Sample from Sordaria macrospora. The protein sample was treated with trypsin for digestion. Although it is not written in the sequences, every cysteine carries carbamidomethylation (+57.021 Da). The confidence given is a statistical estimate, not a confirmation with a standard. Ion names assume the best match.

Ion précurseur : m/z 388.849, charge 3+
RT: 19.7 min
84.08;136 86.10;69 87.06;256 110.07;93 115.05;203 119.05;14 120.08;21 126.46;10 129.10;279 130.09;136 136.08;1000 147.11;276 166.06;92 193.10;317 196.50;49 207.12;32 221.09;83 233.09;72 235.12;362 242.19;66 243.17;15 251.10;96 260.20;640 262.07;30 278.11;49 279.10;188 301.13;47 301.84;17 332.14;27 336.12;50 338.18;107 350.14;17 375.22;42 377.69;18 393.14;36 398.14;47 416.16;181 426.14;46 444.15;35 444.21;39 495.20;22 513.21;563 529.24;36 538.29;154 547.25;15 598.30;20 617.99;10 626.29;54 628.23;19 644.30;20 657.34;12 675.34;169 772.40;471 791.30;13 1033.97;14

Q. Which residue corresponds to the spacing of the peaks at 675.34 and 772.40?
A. The separation is 97.06, consistent with proline (P) at residue mass 97.05.

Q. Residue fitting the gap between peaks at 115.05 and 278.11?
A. With a residue mass of 163.06, tyrosine (Y) matches the gap of 163.06.

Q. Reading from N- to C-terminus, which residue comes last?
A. Residue: lysine (K).

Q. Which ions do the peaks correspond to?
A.
86.10 imm(L/I)
87.06 a2
110.07 imm(H)
115.05 b2
129.10 y1-H2O
130.09 y1-NH3
136.08 imm(Y)
147.11 y1
193.10 GY-CO internal
207.12 PH-CO internal
221.09 GY internal
235.12 PH internal
242.19 y2-H2O
243.17 y2-NH3
251.10 YD-CO internal
260.20 y2
278.11 b3
279.10 YD internal
301.13 HY internal
336.12 GYD internal
338.18 y5^2
350.14 DPH internal
375.22 y3
377.69 y6-H2O^2
393.14 b4
416.16 HYD internal
444.21 y7^2
513.21 YDPH internal
529.24 HYDL internal
538.29 y4
626.29 PHYDL internal
657.34 y5-H2O
675.34 y5
772.40 y6

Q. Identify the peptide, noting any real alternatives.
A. GGYDPHYDLK, very strong, 99%

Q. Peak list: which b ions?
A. b2, b3 and b4.

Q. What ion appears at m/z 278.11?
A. The peak at m/z 278.11 comes from b3, that is, the first 3 residues (GGY), charge 1+.